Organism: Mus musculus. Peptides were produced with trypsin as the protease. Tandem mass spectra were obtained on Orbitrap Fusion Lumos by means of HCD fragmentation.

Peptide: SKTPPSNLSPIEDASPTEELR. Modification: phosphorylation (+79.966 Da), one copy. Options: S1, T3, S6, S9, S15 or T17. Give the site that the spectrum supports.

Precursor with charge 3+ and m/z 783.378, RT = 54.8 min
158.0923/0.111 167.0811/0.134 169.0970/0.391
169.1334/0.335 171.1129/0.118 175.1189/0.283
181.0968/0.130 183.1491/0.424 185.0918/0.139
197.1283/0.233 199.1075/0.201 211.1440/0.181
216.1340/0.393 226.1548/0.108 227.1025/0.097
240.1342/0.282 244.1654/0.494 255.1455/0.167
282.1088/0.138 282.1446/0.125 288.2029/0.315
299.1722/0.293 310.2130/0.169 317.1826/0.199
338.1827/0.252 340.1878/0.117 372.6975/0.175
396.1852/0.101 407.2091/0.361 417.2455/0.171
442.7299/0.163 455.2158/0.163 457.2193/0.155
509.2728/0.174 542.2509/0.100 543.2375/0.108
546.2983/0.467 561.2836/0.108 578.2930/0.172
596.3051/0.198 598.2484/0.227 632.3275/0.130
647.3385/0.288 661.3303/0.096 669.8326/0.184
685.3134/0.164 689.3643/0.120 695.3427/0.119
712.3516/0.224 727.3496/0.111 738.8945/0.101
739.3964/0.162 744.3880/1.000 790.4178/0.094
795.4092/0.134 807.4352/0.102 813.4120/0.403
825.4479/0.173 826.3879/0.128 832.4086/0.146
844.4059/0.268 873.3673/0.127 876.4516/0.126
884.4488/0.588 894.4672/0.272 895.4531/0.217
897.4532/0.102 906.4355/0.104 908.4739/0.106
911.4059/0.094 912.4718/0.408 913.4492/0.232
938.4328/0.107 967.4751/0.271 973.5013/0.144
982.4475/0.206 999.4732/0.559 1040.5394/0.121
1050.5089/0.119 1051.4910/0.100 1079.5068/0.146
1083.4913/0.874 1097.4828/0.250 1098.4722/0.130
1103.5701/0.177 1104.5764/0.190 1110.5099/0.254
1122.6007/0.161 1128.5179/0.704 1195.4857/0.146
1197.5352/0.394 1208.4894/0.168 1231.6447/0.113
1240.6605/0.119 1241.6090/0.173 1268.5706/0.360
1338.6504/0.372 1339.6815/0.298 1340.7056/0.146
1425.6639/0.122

For y6 2+ at 372.6975, y5 at 647.3385 and y6 at 744.3880, S15 gives a match and placement on T17 gives none. Ion(s) b9 at 912.4718 and b11 at 1122.6007: match for S15, no match for S9. b7 at 712.3516, b8 at 825.4479 and b9 at 912.4718 can be matched with the modification on S15, but not with it on S6. Position of the modification: S15. Written out: SKTPPSNLSPIEDAS(+79.97)PTEELR.

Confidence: highly likely, 90%
Fragment matches: 175.1189 is y1, 288.2029 is y2, 417.2455 is y3, 647.3385 is y5, 744.3880 is y6, 372.6975 is y6 2+, 216.1340 is b2, 317.1826 is b3, 712.3516 is b7, 825.4479 is b8, 912.4718 is b9, 1122.6007 is b11, 158.0923 is y1-NH3, 813.4120 is y7-H3PO4, 407.2091 is y7-H3PO4 2+, 884.4488 is y8-H3PO4, 442.7299 is y8-H3PO4 2+, 999.4732 is y9-H3PO4, 1128.5179 is y10-H3PO4, 1208.4894 is y10-H2O, 1241.6090 is y11-H3PO4, 1338.6504 is y12-H3PO4, 669.8326 is y12-H3PO4 2+, 1425.6639 is y13-H3PO4, 967.4751 is y18-H3PO4 2+, 199.1075 is b2-NH3, 299.1722 is b3-H2O, 695.3427 is b7-NH3, 807.4352 is b8-H2O, 894.4672 is b9-H2O, 895.4531 is b9-NH3, 167.0811 is int. PS-H2O, 183.1491 is int. PI-CO, 185.0918 is int. PS, 211.1440 is int. PI, 282.1446 is int. PPS, 340.1878 is int. PIE, 396.1852 is int. PPSN, 455.2158 is int. PIED, 509.2728 is int. PPSNL, 596.3051 is int. PPSNLS